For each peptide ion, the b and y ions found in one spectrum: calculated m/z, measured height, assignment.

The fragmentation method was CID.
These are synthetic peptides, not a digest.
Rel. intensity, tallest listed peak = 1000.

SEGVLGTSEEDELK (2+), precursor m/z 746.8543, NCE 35
217.082 (20) (b2), 260.197 (16) (y2), 274.103 (80) (b3), 373.172 (161) (b4), 389.239 (15) (y3),
425.195 (1) (y7^2+), 475.719 (1) (y8^2+), 486.256 (157) (b5), 504.230 (44) (y9^2+), 504.266 (44) (y4),
543.277 (28) (b6), 560.772 (44) (y10^2+), 610.306 (11) (y11^2+), 633.309 (55) (y5), 638.817 (107) (y12^2+),
644.325 (42) (b7), 703.338 (13) (y13^2+), 731.357 (17) (b8), 762.352 (76) (y6), 849.384 (285) (y7),
860.400 (15) (b9), 950.431 (207) (y8), 989.442 (127) (b10), 1007.453 (1000) (y9), 1104.469 (33) (b11),
1120.537 (762) (y10), 1219.605 (19) (y11), 1233.512 (35) (b12), 1276.627 (78) (y12), 1346.596 (41) (b13),
1405.669 (1) (y13)

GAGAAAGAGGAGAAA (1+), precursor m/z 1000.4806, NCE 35
328.162 (11) (b5), 360.188 (3) (y5), 399.199 (14) (b6), 417.209 (6) (y6), 456.220 (52) (b7),
474.231 (30) (y7), 527.257 (59) (b8), 545.268 (91) (y8), 584.279 (95) (b9), 602.289 (101) (y9),
641.300 (165) (b10), 673.326 (161) (y10), 712.337 (216) (b11), 744.363 (127) (y11), 769.359 (279) (b12),
815.401 (33) (y12), 840.396 (829) (b13), 872.422 (169) (y13), 911.433 (1000) (b14), 943.459 (5) (y14)

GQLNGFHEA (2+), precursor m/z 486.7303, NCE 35
186.087 (547) (b2), 219.098 (12) (y2), 252.116 (2) (y4^2+), 299.171 (311) (b3), 337.648 (10) (y6^2+),
356.156 (235) (y3), 377.685 (6) (b7^2+), 394.190 (47) (y7^2+), 413.214 (146) (b4), 442.206 (264) (b8^2+),
458.220 (50) (y8^2+), 503.225 (107) (y4), 560.246 (356) (y5), 617.304 (40) (b6), 674.289 (849) (y6),
754.363 (42) (b7), 787.373 (1000) (y7), 883.406 (13) (b8)

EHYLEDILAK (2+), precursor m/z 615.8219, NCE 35
218.150 (55) (y2), 267.109 (223) (b2), 331.234 (59) (y3), 394.167 (4) (b6^2+), 430.172 (217) (b3),
444.318 (217) (y4), 450.709 (1) (b7^2+), 482.771 (1) (y8^2+), 542.769 (4) (b9^2+), 543.256 (54) (b4),
551.301 (169) (y9^2+), 559.345 (207) (y5), 672.299 (30) (b5), 688.388 (373) (y6), 787.326 (108) (b6),
801.472 (494) (y7), 900.410 (30) (b7), 964.535 (1000) (y8), 1013.494 (57) (b8), 1084.531 (55) (b9),
1101.594 (1) (y9)

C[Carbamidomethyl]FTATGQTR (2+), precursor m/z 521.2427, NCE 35
175.119 (18) (y1), 231.127 (2) (y4^2+), 276.167 (68) (y2), 308.106 (397) (b2), 317.169 (4) (y6^2+),
367.693 (7) (y7^2+), 404.225 (41) (y3), 409.154 (260) (b3), 441.227 (14) (y8^2+), 461.247 (376) (y4),
480.191 (78) (b4), 562.294 (431) (y5), 581.239 (78) (b5), 633.331 (427) (y6), 638.260 (11) (b6),
734.379 (1000) (y7), 766.319 (23) (b7), 867.367 (17) (b8), 881.448 (20) (y8)

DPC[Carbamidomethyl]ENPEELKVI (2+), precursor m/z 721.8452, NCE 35
213.087 (2) (b2), 231.170 (48) (y2), 359.265 (187) (y3), 373.118 (60) (b3), 414.247 (1) (y7^2+),
471.269 (7) (y8^2+), 472.349 (137) (y4), 502.160 (120) (b4), 601.392 (93) (y5), 606.764 (145) (b10^2+),
616.203 (411) (b5), 656.298 (1000) (b11^2+), 664.332 (207) (y11^2+), 713.256 (122) (b6), 730.435 (6) (y6),
827.487 (310) (y7), 842.299 (102) (b7), 941.530 (202) (y8), 971.341 (287) (b8), 1070.573 (82) (y9),
1084.425 (687) (b9), 1212.520 (330) (b10), 1230.604 (36) (y10), 1311.589 (28) (b11), 1327.656 (1) (y11)

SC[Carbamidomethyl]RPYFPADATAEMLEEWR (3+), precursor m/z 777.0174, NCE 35
245.624 (2) (y3^2+), 251.116 (3) (b4^2+), 310.145 (15) (y4^2+), 361.198 (310) (y2), 366.687 (19) (y5^2+),
404.171 (29) (b3), 406.181 (8) (b6^2+), 432.208 (10) (y6^2+), 454.708 (40) (b7^2+), 490.226 (380) (b8^2+),
490.241 (380) (y3), 496.729 (24) (y7^2+), 501.224 (37) (b4), 582.771 (23) (y9^2+), 583.258 (183) (b10^2+),
618.290 (102) (y10^2+), 619.283 (781) (y4), 633.782 (253) (b11^2+), 664.287 (84) (b5), 669.301 (318) (b12^2+),
675.803 (54) (y11^2+), 711.322 (44) (y12^2+), 732.367 (433) (y5), 733.822 (499) (b13^2+), 799.342 (352) (b14^2+),
811.356 (151) (b6), 833.383 (38) (y14^2+), 855.884 (1000) (b15^2+), 863.408 (261) (y6), 908.408 (63) (b7),
920.406 (537) (b16^2+), 963.441 (42) (y16^2+), 984.927 (716) (b17^2+), 992.451 (356) (y7), 1041.491 (34) (y17^2+),
1063.488 (130) (y8), 1077.967 (706) (b18^2+), 1094.472 (28) (b9), 1164.535 (39) (y9), 1165.510 (65) (b10),
1235.573 (20) (y10), 1266.557 (17) (b11), 1337.594 (20) (b12), 1350.599 (22) (y11), 1466.637 (13) (b13)